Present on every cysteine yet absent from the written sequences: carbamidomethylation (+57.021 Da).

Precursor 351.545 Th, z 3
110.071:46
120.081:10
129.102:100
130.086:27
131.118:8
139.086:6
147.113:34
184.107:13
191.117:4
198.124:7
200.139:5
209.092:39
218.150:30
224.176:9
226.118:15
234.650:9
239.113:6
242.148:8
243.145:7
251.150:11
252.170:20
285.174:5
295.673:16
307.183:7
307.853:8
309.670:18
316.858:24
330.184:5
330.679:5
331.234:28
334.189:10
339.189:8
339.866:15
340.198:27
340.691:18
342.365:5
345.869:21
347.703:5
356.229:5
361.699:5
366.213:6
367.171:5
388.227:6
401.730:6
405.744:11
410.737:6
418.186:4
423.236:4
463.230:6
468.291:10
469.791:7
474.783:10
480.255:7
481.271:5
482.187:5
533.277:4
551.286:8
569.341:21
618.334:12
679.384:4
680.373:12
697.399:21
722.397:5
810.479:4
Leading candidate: NKIQTHLAK, 99%
Measured neutral mass: 1051.613 Da
Annotated peaks:
  110.071 imm(H)
  129.102 y1-H2O
  130.086 y1-NH3
  147.113 y1
  200.139 y2-H2O
  218.150 y2
  226.118 b2-NH3
  234.650 y4^2
  239.113 internal TH
  242.148 internal IQ
  243.145 b2
  251.150 internal HL
  285.174 y5^2
  331.234 y3
  340.198 y6-H2O^2
  340.691 y6-NH3^2
  345.869 prec-NH3^3
  356.229 b3
  361.699 b6^2
  367.171 internal QTH
  405.744 y7^2
  423.236 internal THLA
  468.291 y4
  469.791 y8^2
  480.255 internal IQTH
  569.341 y5
  679.384 y6-H2O
  680.373 y6-NH3
  697.399 y6
  722.397 b6
  810.479 y7

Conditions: The sample was obtained from Homo sapiens. Proteins were subjected to digestion with trypsin. Fragmentation was done with HCD.